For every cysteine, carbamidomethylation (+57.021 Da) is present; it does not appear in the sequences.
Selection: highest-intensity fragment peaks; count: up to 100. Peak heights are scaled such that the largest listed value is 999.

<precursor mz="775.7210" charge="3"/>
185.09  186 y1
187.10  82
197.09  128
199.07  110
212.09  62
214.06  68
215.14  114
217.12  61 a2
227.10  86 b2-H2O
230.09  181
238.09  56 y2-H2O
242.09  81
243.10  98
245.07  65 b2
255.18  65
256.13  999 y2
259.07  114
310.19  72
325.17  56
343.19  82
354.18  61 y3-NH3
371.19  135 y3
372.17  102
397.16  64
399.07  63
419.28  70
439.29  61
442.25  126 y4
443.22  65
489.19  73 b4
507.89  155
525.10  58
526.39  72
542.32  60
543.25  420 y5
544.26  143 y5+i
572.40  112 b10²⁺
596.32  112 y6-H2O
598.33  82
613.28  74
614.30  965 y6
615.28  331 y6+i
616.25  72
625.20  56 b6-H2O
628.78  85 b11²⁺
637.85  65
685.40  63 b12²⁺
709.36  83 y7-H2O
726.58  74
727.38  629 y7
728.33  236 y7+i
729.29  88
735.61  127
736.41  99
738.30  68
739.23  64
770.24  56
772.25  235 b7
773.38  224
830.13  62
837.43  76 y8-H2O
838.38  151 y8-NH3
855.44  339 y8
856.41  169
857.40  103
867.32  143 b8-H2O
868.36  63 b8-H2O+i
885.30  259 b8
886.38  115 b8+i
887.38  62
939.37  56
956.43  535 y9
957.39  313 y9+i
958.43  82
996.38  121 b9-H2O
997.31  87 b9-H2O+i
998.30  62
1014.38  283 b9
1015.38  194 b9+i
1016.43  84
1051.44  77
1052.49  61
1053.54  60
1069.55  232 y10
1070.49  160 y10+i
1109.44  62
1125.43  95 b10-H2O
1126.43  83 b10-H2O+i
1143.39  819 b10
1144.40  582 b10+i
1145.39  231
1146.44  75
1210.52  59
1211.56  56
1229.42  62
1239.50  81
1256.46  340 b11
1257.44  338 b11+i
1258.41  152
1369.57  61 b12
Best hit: FPEDGPELEEILTQLATADAR[+10.0083] (confident, 98%)
Theoretical neutral mass: 2324.1411 Da; Precursor error: +0.0 ppm; Intensity explained: 69%; Observed mass: 2324.141 Da

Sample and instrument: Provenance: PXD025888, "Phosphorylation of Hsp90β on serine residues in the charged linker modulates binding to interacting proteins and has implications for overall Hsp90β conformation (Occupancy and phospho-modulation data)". Species sampled: Homo sapiens. For these measurements the instrument was Orbitrap Fusion. Low-resolution MS/MS; allow 0.5 m/z on fragment masses.